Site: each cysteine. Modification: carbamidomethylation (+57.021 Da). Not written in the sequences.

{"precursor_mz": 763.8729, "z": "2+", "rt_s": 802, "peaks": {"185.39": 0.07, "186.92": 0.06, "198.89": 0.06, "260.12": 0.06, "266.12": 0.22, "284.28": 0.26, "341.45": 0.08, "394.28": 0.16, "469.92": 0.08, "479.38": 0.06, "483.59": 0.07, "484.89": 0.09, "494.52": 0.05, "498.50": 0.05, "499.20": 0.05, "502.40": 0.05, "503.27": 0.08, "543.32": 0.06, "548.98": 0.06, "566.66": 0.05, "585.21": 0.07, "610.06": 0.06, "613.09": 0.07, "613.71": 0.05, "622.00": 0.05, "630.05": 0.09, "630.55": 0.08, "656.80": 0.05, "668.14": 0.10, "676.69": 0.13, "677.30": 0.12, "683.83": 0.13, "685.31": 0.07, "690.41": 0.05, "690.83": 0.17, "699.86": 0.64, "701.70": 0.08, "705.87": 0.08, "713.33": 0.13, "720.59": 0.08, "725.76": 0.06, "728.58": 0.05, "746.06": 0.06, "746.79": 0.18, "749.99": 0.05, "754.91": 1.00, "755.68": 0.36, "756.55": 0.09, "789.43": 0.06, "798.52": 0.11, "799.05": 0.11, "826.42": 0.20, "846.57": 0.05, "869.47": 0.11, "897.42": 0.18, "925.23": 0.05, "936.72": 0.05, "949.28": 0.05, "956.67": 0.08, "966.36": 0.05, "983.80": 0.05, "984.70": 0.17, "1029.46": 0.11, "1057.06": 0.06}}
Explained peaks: 284.28 is y2 +HK, 543.32 is y4 +MQ, 1029.46 is y9, 585.21 is b5, 713.33 is b6 +Q, 826.42 is b7 +L, 897.42 is b8 +A, 984.70 is b9 +S, 690.83 is b12^2 +MQH, 266.12 is y2-18, 394.28 is y3-18, 966.36 is b9-18, 685.31 is a6, 869.47 is a8, 754.91 is prec-18^2
Sequence: PREDSQLASMQHK, confident, 99%
Theoretical neutral mass: 1525.7307 Da | Precursor mass error: +0.3 ppm | Share of listed intensity explained: 40% | Backbone bonds with an ion: 8 of 12 | Protein match: Microtubule-associated protein 4 (Map4, P27546) | Position in protein: 575-587 | Stretches of unproven order: P1-D4, M10-Q11

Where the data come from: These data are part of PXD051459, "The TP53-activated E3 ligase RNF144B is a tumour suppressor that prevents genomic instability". Biological source: Mus musculus. Sample conditions: material: oncogene-expressing (E1A, HRas G12V) mouse embryonic fibroblasts; genotype: Rnf144b knockdown (shRNA); medium: DMEM with 10% FBS. Protease: trypsin. Mass spectrometer Orbitrap Eclipse, fragmentation HCD. Fragment tolerance: 0.5 m/z.